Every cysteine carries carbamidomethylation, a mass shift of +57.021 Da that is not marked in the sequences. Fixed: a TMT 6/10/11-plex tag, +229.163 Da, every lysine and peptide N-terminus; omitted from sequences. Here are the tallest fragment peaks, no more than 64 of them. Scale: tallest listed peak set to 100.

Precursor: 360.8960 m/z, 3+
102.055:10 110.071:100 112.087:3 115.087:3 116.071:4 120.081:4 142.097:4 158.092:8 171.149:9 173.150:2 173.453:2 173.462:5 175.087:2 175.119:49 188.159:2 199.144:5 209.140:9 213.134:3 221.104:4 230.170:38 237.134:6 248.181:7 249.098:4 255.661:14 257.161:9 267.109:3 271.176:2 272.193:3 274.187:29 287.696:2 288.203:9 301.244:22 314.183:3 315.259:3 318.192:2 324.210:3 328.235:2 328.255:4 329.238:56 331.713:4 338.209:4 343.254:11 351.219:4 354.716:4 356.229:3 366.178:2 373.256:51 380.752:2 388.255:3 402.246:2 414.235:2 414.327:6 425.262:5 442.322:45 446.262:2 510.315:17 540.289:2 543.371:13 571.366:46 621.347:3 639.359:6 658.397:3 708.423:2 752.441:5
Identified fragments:
mz,ion
110.071,imm. H
329.238,b1
373.256,y3
175.119,y1
571.366,b3
442.322,b2
230.170,intact tag
274.187,y2
301.244,a1
510.315,y4
255.661,y4^2
543.371,a3
102.055,imm. E
209.140,internal-HV-28
257.161,y2-17
171.149,internal-VV-28
158.092,y1-17
414.327,a2
639.359,y5
237.134,internal-HV
752.441,y6
199.144,internal-VV
354.716,b4^2
249.098,internal-EH-18
356.229,y3-17
112.087,imm. R-17
267.109,internal-EH
621.347,y5-18
708.423,b4
366.178,internal-EHV
Peptide: VLEHVVR, 0.99
Modified residues: only the fixed ones
Cleavages seen: 6 of 6
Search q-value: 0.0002
Stretches of unproven order: none

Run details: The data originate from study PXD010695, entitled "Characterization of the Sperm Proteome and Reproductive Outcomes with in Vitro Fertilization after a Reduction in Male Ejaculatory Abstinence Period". Organism: Homo sapiens. Sample details: material: sperm from semen; clinical group: normal. The enzyme used for digestion was trypsin. MS instrument: Orbitrap Fusion | fragmentation: HCD.